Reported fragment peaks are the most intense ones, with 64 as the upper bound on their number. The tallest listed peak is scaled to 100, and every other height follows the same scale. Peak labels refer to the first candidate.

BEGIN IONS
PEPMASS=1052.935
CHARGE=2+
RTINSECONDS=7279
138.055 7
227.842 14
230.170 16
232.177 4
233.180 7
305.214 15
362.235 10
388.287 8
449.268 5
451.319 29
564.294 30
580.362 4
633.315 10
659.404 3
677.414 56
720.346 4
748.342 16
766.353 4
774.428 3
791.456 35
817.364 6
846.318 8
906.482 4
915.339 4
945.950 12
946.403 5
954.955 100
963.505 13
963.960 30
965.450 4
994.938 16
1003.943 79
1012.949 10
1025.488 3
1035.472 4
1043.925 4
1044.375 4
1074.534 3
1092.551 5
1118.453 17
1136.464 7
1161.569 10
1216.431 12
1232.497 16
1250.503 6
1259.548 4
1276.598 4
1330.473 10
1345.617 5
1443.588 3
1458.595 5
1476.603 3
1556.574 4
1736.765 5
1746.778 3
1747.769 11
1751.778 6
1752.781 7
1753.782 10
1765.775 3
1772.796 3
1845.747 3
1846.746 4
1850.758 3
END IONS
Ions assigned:
* 451.319 = y1
* 580.362 = y2
* 677.414 = y3
* 791.456 = y4
* 906.482 = y5
* 963.505 = y6
* 1092.551 = y7
* 1259.548 = y8
* 362.235 = b1
* 449.268 = b2
* 564.294 = b3
* 846.318 = b5
* 659.404 = y3-18
* 774.428 = y4-17
* 1074.534 = y7-18
* 1161.569 = y8-98
* 1276.598 = y9-98
* 1443.588 = y10-98
* 633.315 = b4-98
* 748.342 = b5-98
* 915.339 = b6-98
* 1044.375 = b7-98
* 1216.431 = b9-98
* 1330.473 = b10-98
* 1556.574 = b12-98
* 1003.943 = prec-98^2
* 1043.925 = prec-18^2
* 305.214 = intact tag
Best hit: (tmtpro)-GSDS(ph)DS(ph)EGDNPEK(tmtpro) [99%]
Mods: a TMTpro tag on the N-terminus, phosphorylation on S4, phosphorylation on S6 and a TMTpro tag on K13
Formula: C66[13C]14H129N17[15N]4O40P2
Calculated monoisotopic mass: 2103.8532 Da
Intensity explained: 51%
Bonds covered: 11 of 12
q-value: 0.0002
Protein match: Vacuolar protein sorting-associated protein 4A (VPS4A, Q9UN37)
Residues: 94-106
Taxon: Homo sapiens
Precursor neutral mass: 2103.855 Da
Order not fixed by the main ion series: S4-D5

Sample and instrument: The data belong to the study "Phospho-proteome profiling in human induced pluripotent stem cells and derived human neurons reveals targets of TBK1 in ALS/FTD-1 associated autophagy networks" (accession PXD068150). The sample is from Homo sapiens. The sample: method: TMTpro 18-plex, Orbitrap HCD MS2. For digestion, trypsin was used. The experiment used HCD for fragmentation.